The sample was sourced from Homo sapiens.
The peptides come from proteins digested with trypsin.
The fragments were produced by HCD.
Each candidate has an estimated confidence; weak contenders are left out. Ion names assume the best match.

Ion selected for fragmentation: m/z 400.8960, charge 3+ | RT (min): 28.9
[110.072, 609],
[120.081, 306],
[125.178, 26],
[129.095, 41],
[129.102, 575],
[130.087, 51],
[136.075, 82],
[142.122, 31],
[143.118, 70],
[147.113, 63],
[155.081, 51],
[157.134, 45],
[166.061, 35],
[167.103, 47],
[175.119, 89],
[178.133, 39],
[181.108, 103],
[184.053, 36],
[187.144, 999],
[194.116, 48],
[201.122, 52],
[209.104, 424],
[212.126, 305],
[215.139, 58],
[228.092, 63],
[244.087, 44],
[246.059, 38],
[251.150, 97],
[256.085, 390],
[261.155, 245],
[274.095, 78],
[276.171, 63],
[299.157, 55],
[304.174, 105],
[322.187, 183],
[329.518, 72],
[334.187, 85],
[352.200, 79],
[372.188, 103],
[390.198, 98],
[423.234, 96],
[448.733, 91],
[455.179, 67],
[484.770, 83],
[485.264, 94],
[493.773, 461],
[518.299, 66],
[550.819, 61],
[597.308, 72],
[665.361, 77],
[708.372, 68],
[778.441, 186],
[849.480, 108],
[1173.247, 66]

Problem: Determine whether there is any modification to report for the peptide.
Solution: No reportable modification.

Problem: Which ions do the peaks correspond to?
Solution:
y1	147.11
y2	261.16
y3	390.20
y5	665.36
y6	778.44
y7	849.48
y8^2+	493.77
y8^3+	329.52
b2	215.14
b3	352.20
b4	423.23
y1-18	129.10
y1-17	130.09
y3-18	372.19
y8-18^2+	484.77
y8-17^2+	485.26
b3-18	334.19
a2	187.14
int(HA-28)	181.11
int(HA)	209.10
int(LH)	251.15
int(FK)	276.17
int(LHA)	322.19
int(IFKE)	518.30
imm H	110.07
imm F	120.08

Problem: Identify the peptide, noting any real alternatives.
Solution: {"TLHAIFKENK": "near certain"}